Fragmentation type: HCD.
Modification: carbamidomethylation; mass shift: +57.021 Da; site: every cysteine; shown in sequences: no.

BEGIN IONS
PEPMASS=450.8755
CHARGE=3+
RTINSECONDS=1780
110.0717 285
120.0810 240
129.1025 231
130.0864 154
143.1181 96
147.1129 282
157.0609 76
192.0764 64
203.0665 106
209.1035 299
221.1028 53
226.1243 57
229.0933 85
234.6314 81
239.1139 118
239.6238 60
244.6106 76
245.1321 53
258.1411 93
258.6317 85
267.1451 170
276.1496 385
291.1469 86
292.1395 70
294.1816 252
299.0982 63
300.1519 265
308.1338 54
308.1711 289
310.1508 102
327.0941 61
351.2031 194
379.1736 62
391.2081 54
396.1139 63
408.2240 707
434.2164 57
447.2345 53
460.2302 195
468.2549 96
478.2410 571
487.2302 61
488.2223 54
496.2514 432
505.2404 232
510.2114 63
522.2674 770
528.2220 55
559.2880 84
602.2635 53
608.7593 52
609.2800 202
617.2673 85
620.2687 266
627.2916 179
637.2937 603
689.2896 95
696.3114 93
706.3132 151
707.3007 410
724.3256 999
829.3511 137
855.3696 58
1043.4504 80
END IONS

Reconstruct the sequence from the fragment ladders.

The 3+ precursor ion, m/z 450.8755, has neutral mass 1349.605 Da.

Beginning at water plus a proton (19.018), read the y ions from the C-terminus:
y1 147.1129: +128.0951 = K
y2 294.1816: +147.0687 = F
y3 351.2031: +57.0215 = G
y4 408.2240: +57.0209 = G
y5 522.2674: +114.0434 = N
y6 637.2937: +115.0263 = D
y7 724.3256: +87.0319 = S
y8 855.3696: +131.0440 = M
y10 1043.4504: +188.0808 = a gap, perhaps G + M, or S + T
Step from the final y ion to the whole peptide (MH+): 307.16 = a gap of unknown composition

The b ladder begins at 1.007 (a proton) and is read from the N-terminus:
b? 308.1711: +307.1638 = a gap of unknown composition
b? 496.2514: +188.0803 = a gap, perhaps G + M, or S + T
b? 627.2916: +131.0402 = M
b? 829.3511: +202.0595 = a gap, perhaps A + M, or D + S

Combined: [307.1638][188.0803]MSDNGGFK. These steps give only the mass of each gap.

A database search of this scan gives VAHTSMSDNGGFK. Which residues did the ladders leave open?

307.1638: VAH, 307.164 by calculation
188.0803: TS, 188.080 by calculation
Total: 1349.603 Da calculated, 1349.605 Da from the precursor.

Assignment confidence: 99%
What each peak is: 724.3256 (y7) | 522.2674 (y5) | 408.2240 (y4) | 637.2937 (y6) | 478.2410 (b5-H2O) | 496.2514 (b5) | 707.3007 (y7-NH3) | 209.1035 (AH internal) | 308.1711 (b3) | 110.0717 (imm(H)) | 147.1129 (y1) | 620.2687 (y6-NH3) | 294.1816 (y2) | 120.0810 (imm(F)) | 505.2404 (y5-NH3) | 129.1025 (y1-H2O) | 609.2800 (b6-H2O) | 351.2031 (y3) | 627.2916 (b6) | 130.0864 (y1-NH3) | 706.3132 (y7-H2O) | 829.3511 (b8) | 239.1139 (HT internal) | 203.0665 (SD internal) | 310.1508 (AHT internal) | 143.1181 (a2) | 468.2549 (a5) | 696.3114 (b7-H2O) | 229.0933 (NGG internal) | 617.2673 (y12-H2O^2) | 1043.4504 (y10) | 292.1395 (AHT-H2O internal) | 239.6238 (b5-H2O^2) | 855.3696 (y8) | 391.2081 (b4-H2O) | 221.1028 (HT-H2O internal)